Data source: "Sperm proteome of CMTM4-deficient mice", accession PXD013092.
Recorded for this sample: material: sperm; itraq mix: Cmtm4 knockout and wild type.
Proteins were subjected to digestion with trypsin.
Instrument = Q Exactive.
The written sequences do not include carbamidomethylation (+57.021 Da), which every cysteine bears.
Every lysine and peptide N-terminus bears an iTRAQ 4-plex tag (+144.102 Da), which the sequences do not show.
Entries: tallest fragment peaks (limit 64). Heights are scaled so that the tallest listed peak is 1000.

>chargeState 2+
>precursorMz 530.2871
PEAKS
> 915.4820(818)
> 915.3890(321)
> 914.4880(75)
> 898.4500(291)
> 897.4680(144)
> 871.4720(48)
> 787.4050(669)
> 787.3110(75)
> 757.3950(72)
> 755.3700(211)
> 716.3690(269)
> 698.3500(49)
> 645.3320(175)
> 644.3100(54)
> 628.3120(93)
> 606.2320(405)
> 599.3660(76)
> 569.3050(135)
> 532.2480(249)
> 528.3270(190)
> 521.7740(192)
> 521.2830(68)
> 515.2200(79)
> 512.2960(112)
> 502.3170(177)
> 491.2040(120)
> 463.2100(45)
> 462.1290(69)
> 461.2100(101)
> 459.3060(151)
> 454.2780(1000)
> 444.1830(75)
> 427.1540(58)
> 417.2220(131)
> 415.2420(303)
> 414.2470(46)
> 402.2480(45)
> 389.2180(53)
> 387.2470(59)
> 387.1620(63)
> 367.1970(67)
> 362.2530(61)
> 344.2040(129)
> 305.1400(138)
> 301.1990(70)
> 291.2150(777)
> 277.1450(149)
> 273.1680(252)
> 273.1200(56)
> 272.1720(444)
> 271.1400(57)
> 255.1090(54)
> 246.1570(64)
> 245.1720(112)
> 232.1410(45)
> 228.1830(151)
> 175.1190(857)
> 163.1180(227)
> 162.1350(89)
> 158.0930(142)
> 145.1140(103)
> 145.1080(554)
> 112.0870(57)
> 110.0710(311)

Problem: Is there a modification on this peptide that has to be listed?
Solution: No.

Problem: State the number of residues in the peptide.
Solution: Peptide length = 9 residues.

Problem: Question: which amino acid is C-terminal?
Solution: R = arginine.

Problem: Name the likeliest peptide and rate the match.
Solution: QAALAGNDR (prob. 99%)

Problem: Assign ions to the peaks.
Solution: 112.0870 [Imm-R-NH3] | 145.1080 [cleaved tag] | 158.0930 [y1-NH3] | 175.1190 [y1] | 245.1720 [a1] | 273.1200 [y2-NH3] | 273.1680 [b1] | 344.2040 [b2] | 387.1620 [y3-NH3] | 387.2470 [a3] | 415.2420 [b3] | 444.1830 [y4-NH3] | 461.2100 [y4] | 515.2200 [y5-NH3] | 521.2830 [precursor-H2O²⁺] | 521.7740 [precursor-NH3²⁺] | 528.3270 [b4] | 532.2480 [y5] | 599.3660 [b5] | 645.3320 [y6] | 716.3690 [y7] | 787.4050 [y8]

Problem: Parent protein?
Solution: Golgi membrane protein 1 (Golm1, Q91XA2), residues 346 to 354.

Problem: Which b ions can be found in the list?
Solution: b1, b2, b3, b4 and b5.

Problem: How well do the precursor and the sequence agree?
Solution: Against the calculated m/z of 530.2868, the error is +0.6 ppm.

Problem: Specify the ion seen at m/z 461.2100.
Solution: m/z 461.2100 is labelled y4, which refers to the last 4 residues (GNDR), charge 1+.